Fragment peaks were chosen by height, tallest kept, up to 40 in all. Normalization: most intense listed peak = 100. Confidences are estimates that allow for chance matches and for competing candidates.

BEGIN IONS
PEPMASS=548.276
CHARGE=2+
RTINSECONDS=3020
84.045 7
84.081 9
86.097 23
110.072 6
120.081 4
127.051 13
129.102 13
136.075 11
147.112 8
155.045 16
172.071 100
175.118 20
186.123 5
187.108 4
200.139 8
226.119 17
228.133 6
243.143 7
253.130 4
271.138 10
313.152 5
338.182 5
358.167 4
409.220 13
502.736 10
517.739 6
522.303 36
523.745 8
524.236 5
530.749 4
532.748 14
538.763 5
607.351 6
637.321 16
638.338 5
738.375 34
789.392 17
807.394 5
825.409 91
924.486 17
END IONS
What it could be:
1) GNVSTDLAYR [confident]
Modified residues: none
Molecular formula: C46H74N14O17
Monoisotopic mass: 1094.5356 Da
Intensity explained: 69%
Bond coverage: 8 of 9
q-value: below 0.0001
Species: Bacillus atrophaeus
Ions assigned: 175.12 is y1; 338.18 is y2; 409.22 is y3; 522.30 is y4; 637.32 is y5; 738.38 is y6; 825.41 is y7; 924.49 is y8; 172.07 is b2; 271.14 is b3; 358.17 is b4; 807.39 is y7-H2O; 155.05 is b2-NH3; 253.13 is b3-H2O; 243.14 is a3; 187.11 is int VS; 86.10 is immonium L/I; 136.08 is immonium Y

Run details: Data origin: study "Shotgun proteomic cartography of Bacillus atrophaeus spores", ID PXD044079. The sample was prepared from Bacillus atrophaeus ATCC 9372. Recorded for this sample: strain: ATCC 9372; material: spores; extract: SDS-PAGE single band, trypsin digest. Digestion: trypsin. Source instrument: Q Exactive HF.